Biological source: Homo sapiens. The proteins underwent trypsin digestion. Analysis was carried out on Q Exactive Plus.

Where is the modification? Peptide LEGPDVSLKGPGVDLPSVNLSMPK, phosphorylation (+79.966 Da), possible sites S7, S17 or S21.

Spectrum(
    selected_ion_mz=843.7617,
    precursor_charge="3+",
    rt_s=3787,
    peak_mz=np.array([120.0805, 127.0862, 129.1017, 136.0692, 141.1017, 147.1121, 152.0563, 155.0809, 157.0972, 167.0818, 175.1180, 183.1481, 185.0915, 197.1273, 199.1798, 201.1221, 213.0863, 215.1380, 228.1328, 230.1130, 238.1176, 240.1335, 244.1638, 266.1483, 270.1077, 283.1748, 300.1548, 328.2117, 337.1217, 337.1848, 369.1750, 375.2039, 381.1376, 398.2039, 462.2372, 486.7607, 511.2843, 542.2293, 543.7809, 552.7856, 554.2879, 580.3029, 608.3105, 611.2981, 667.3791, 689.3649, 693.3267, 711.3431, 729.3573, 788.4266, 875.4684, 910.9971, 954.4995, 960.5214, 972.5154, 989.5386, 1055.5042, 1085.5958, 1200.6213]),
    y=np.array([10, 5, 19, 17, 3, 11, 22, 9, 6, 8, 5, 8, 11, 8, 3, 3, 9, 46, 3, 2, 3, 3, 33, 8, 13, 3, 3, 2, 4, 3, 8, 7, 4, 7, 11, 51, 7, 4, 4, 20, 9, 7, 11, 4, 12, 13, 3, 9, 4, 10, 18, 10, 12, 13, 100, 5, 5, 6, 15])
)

y9++ at 486.7607, y8 at 875.4684 and y9 at 972.5154 can be explained by S7 but not by S17. The ions y9++ at 486.7607, y8 at 875.4684 and y9 at 972.5154 fit S7 and not S21. The peptide is LEGPDVS[+79.9663]LKGPGVDLPSVNLSMPK, with the modification on S7.

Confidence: 99%
Ion assignments: 127.0862 [internal GP-CO], 129.1017 [y1-H2O], 147.1121 [y1], 155.0809 [internal GP], 157.0972 [internal GV], 167.0818 [internal PS-H2O], 185.0915 [internal PS], 201.1221 [internal LS], 213.0863 [internal PD], 215.1380 [a2], 228.1328 [internal NL], 244.1638 [y2], 270.1077 [internal GPD], 283.1748 [internal KGP], 300.1548 [b3], 369.1750 [internal GPDV], 375.2039 [y3], 398.2039 [internal PSVN], 462.2372 [y4], 486.7607 [y9++], 511.2843 [internal PSVNL], 611.2981 [b6], 689.3649 [y6], 788.4266 [y7], 875.4684 [y8], 910.9971 [y18-H3PO4++], 954.4995 [y9-H2O], 960.5214 [y19-H3PO4++], 972.5154 [y9], 1085.5958 [y10], 1200.6213 [y11]